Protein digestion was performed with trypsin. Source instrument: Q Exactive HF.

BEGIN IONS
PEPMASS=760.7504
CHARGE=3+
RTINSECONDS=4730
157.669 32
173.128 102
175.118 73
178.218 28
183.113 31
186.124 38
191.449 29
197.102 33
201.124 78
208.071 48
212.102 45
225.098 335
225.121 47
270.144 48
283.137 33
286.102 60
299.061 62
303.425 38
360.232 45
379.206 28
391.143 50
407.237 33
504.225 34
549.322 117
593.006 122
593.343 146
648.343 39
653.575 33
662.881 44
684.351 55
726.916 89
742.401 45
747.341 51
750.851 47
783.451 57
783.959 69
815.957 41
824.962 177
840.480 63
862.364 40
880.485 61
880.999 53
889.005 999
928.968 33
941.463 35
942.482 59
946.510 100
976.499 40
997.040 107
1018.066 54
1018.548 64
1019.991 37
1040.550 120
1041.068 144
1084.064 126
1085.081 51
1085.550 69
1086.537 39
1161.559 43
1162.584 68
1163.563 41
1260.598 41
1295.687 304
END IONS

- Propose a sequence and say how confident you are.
  LSSTDPNLQNIPIRLEEGRK
How sure: secure, 99%
Other contenders: none found

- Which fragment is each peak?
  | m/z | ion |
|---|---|
| 360.232 | y(3) +GRK |
| 549.322 | y(9)^2+ |
| 662.881 | y(11)^2+ +NI |
| 726.916 | y(12)^2+ +Q |
| 783.451 | y(13)^2+ +L |
| 840.480 | y(14)^2+ +N |
| 889.005 | y(15)^2+ +P |
| 946.510 | y(16)^2+ +D |
| 997.040 | y(17)^2+ +T |
| 1040.550 | y(18)^2+ +S |
| 1084.064 | y(19)^2+ +S |
| 201.124 | b(2) +LS |
| 504.225 | b(5) +STD |
| 880.485 | y(15)-NH3^2+ |
| 183.113 | b(2)-H2O |
| 270.144 | b(3)-H2O |
| 173.128 | a(2) |
| 212.102 | int(PN) |
| 391.143 | int(SSTD) |
| 783.959 | y(13)^2+ isotope |

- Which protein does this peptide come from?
  DNA polymerase I (polA, A0ABN3ZCW4), residues 620 to 639.

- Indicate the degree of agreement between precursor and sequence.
  The error is +2.6 ppm, given a calculated m/z of 760.7484.